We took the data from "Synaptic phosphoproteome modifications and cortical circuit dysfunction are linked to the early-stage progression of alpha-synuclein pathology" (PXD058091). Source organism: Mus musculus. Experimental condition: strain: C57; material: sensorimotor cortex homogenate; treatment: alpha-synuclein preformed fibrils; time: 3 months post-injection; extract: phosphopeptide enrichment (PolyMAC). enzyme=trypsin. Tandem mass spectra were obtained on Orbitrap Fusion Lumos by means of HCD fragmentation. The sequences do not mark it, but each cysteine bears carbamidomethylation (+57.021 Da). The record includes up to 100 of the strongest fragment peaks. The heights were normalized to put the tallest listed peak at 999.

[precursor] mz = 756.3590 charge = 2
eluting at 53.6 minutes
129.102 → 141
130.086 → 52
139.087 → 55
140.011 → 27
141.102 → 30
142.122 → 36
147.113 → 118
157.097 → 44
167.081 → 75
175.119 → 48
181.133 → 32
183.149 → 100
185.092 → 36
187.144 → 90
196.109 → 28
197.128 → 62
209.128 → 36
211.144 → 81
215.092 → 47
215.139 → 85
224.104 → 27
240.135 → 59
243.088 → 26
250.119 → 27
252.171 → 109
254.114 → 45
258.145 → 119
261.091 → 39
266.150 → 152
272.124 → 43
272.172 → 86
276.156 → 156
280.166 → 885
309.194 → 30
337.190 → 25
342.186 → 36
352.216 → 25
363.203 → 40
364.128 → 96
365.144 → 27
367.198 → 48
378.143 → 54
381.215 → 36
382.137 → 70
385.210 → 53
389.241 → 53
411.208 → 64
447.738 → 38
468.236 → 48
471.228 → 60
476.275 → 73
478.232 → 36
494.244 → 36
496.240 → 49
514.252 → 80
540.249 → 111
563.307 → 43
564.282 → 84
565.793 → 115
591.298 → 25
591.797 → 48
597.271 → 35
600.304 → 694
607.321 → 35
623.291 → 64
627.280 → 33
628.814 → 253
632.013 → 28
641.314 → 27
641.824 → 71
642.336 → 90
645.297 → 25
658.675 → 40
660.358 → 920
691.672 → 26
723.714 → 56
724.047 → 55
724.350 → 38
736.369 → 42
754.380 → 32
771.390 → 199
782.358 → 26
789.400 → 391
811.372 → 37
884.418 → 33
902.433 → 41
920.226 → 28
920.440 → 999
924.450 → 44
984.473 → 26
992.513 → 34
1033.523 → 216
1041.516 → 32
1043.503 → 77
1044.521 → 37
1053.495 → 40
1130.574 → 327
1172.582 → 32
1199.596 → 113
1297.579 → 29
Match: ITS(ph)PLMEPSSIEK [99%]
PTMs: phosphorylation on S3 | Mass error: +2.9 ppm | Matched intensity: 61% | Bond coverage: 11 of 12 | From protein: Proteasome subunit alpha type-5 (Psma5, Q9Z2U1) | Species: Mus musculus | Measured neutral mass: 1510.703 Da | Residues the ladder does not order: I1-T2
Ions assigned:
147.113 y1 +K
276.156 y2 +E
389.241 y3 +I
476.275 y4 +S
563.307 y5 +S
660.358 y6 +P
789.400 y7 +E
920.440 y8 +M
1033.523 y9 +L
1130.574 y10 +P
565.793 y10²⁺
1297.579 y11 +S(ph)
215.139 b2 +IT
382.137 b3 +S(ph)
129.102 y1-H2O
130.086 y1-NH3
258.145 y2-H2O
771.390 y7-H2O
902.433 y8-H2O
1199.596 y11-H3PO4
600.304 y11-H3PO4²⁺
197.128 b2-H2O
364.128 b3-H2O
381.215 b4-H3PO4
754.380 b7-H3PO4
187.144 a2
157.097 PS-CO internal
167.081 PS-H2O internal
183.149 PL-CO internal
185.092 PS internal
211.144 PL internal
254.114 PSS-H2O internal
261.091 ME internal
272.124 PSS internal
342.186 PLM internal
378.143 S(ph)PL internal
385.210 PSSI internal
471.228 PLME internal
514.252 PSSIE internal